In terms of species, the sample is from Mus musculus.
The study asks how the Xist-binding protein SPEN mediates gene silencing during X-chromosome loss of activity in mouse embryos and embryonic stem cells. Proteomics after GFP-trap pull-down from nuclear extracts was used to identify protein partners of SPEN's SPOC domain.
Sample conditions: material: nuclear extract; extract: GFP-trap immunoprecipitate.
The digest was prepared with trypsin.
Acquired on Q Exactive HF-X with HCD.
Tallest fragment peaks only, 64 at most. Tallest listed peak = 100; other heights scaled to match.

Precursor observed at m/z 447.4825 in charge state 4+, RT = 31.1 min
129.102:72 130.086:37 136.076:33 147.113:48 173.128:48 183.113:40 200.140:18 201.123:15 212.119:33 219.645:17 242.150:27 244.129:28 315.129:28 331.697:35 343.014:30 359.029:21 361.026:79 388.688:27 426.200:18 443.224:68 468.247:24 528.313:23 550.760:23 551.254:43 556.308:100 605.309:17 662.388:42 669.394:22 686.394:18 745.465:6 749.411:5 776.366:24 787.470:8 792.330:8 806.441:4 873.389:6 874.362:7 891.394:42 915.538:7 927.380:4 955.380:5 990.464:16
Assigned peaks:
| m/z | ion |
|---|---|
| 147.11 | y1 |
| 468.25 | y4 |
| 605.31 | y5 |
| 776.37 | y7 |
| 388.69 | y7++ |
| 891.39 | y8 |
| 990.46 | y9 |
| 244.13 | b2 |
| 443.22 | b4 |
| 556.31 | b5 |
| 669.39 | b6 |
| 129.10 | y1-H2O |
| 130.09 | y1-NH3 |
| 873.39 | y8-H2O |
| 874.36 | y8-NH3 |
| 550.76 | y10-H2O++ |
| 551.25 | y10-NH3++ |
| 426.20 | b4-NH3 |
| 528.31 | a5 |
| 242.15 | int(LQ) |
| 315.13 | int(DQA) |
| 136.08 | imm. Y |
Top hit: KDQAILQVDGNHGTYK
Match confidence: near certain
Chemical formula: C77H123N23O26 | Mass error: -0.0 ppm | Matched intensity: 62% | Cleavages seen: 10 of 15 | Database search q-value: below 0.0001 | Observed mass: 1785.901 Da | Residues whose order the peaks leave open: K1-D2, Q3-A4, G10-N11, G13-Y15